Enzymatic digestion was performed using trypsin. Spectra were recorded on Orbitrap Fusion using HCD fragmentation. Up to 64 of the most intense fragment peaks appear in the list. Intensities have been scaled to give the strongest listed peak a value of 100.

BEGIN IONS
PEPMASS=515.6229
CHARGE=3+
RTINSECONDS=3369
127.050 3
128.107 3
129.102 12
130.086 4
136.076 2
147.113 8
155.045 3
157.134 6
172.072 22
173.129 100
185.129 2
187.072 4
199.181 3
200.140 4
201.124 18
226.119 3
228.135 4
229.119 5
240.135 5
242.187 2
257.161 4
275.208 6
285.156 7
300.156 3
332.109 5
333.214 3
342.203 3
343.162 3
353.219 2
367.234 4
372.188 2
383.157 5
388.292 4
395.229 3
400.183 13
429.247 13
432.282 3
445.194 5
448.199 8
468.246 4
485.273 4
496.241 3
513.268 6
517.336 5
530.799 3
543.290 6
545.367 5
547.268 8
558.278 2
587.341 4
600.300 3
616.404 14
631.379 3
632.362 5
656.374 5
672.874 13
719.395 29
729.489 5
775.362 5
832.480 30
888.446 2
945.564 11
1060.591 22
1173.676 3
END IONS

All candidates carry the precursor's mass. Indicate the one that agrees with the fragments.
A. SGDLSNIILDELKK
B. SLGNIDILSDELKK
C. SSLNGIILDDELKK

It's B: SLGNIDILSDELKK. Tally of matched b and y ions: 5 for A, 17 for B and 5 for C.

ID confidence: firm, 99%
Ions assigned: 173.129 -> a2+, 832.480 -> y7+, 719.395 -> y6+, 1060.591 -> y9+, 172.072 -> internal GN, 201.124 -> b2+, 672.874 -> y12++, 400.183 -> internal GNID, 129.102 -> y1-H2O+, 945.564 -> y8+, 147.113 -> y1+, 285.156 -> internal LGN, 275.208 -> y2+, 445.194 -> internal LSDE, 332.109 -> internal SDE, 517.336 -> y4+, 229.119 -> internal ID, 240.135 -> b3-H2O+, 632.362 -> y5+, 587.341 -> y10++, 485.273 -> b5+, 468.246 -> b5-NH3+, 130.086 -> y1-NH3+, 388.292 -> y3+, 200.140 -> internal NI-CO, 228.135 -> internal NI, 600.300 -> b6+, 530.799 -> y9++, 342.203 -> internal IDI, 343.162 -> internal NID, 1173.676 -> y10+, 242.187 -> internal LK, 372.188 -> b4+